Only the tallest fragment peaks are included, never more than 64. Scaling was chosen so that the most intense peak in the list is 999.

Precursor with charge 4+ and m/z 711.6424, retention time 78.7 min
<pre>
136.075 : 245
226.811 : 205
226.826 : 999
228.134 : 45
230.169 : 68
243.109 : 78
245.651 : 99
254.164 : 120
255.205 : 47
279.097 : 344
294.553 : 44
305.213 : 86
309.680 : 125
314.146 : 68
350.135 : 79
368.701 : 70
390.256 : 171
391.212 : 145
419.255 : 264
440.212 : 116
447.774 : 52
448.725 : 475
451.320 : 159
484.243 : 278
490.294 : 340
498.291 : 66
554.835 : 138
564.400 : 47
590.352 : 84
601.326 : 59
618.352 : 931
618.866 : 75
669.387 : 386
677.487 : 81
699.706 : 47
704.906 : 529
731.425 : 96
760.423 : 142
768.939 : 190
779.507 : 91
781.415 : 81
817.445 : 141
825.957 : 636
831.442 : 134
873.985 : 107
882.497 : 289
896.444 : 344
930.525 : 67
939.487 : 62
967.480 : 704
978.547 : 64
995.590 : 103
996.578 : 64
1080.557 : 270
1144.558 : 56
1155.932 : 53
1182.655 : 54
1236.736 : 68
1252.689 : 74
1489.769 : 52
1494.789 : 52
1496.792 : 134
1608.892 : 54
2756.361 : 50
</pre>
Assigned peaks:
136.075,imm Y
228.134,internal LN
243.109,internal NQ
279.097,internal YD
305.213,whole tag
314.146,internal NQA
350.135,internal YDA
390.256,y4(2+)
419.255,b1
447.774,y5(2+)
490.294,b2
498.291,y6(2+)
554.835,y7(2+)
590.352,a3
601.326,b3-NH3
618.352,b3
618.866,y8(2+)
669.387,y9(2+)
704.906,y10(2+)
760.423,y11-NH3(2+)
768.939,y11(2+)
779.507,y4
781.415,b4
817.445,y12-NH3(2+)
825.957,y12(2+)
873.985,y13-NH3(2+)
882.497,y13(2+)
896.444,b5
930.525,y14-NH3(2+)
939.487,a6
967.480,b6
978.547,y6-NH3
995.590,y6
1080.557,b7
1236.736,y8
1489.769,b11-NH3
Peptide: [+304.2071]-NAQYDALLNQATQITDATK[+304.2071]R
Posterior probability: 0.99
Competing matches: none found
PTMs: a TMTpro tag on the N-terminus and a TMTpro tag on K19 | Precursor mass error: -1.0 ppm | Backbone bonds with an ion: 16 of 19 | Precursor neutral mass: 2842.540 Da | Order not shown by the fragments: A17-R20

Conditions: The enzyme used for digestion was trypsin. The mass spectrometer was Orbitrap Fusion Lumos.